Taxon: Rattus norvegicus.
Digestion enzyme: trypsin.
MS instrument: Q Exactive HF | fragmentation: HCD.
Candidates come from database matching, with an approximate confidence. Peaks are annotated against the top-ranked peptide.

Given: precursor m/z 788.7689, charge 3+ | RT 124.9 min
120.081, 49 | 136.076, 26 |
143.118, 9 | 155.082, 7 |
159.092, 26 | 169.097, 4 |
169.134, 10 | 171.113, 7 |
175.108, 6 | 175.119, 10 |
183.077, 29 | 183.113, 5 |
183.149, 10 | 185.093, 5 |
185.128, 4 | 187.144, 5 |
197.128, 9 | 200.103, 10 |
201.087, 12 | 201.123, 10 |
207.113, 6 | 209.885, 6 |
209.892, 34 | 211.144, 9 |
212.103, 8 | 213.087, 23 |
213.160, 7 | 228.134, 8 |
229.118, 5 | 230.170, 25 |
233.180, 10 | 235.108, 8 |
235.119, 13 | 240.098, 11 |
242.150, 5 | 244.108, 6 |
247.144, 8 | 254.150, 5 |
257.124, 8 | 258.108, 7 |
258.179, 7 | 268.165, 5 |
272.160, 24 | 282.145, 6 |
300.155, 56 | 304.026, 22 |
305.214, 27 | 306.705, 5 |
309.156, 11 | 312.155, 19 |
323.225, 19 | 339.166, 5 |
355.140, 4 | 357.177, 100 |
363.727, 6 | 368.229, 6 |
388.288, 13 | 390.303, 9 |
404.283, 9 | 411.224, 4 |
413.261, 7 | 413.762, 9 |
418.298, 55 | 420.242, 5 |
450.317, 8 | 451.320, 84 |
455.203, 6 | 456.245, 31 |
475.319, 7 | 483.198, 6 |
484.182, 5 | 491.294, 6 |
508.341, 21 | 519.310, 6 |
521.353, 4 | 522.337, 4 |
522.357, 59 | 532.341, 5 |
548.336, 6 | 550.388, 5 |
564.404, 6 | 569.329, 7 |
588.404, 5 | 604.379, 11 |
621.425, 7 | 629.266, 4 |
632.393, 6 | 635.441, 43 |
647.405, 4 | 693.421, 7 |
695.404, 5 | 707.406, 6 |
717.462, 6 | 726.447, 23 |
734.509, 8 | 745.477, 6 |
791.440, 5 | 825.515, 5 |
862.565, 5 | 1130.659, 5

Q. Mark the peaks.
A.
mz,ion
120.081,F immonium
143.118,AV-CO internal
159.092,W immonium
171.113,AV internal
183.077,b2-H2O+
183.113,LS-H2O internal
185.128,LA internal
200.103,AQ internal
201.087,b2+
201.123,LS internal
207.113,SF-CO internal
213.160,VL internal
228.134,QV internal
235.108,SF internal
240.098,EQ-H2O internal
244.108,GW internal
257.124,QQ internal
258.108,EQ internal
272.160,a3+
282.145,b3-H2O+
300.155,b3+
305.214,tag ion
339.166,b4-H2O+
357.177,b4+
451.320,y1+
456.245,b5+
522.357,y2+
569.329,b6+
635.441,y3+
734.509,y4+
862.565,y5+

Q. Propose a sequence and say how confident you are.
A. [+42.0106]-SAVGVLSFAQQGWEQVLAK[+304.2071]
Reliability: 99%

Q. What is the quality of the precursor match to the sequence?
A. Compared with the calculated m/z (788.7676), the error amounts to +1.6 ppm.

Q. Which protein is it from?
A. Sec1 family domain containing 2 (Scfd2, Q5U2R9), residues 2 to 20 (other genes whose proteins hold it: 1).

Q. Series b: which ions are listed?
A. b2, b3, b4, b5 and b6.

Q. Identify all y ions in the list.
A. y1, y2, y3, y4 and y5.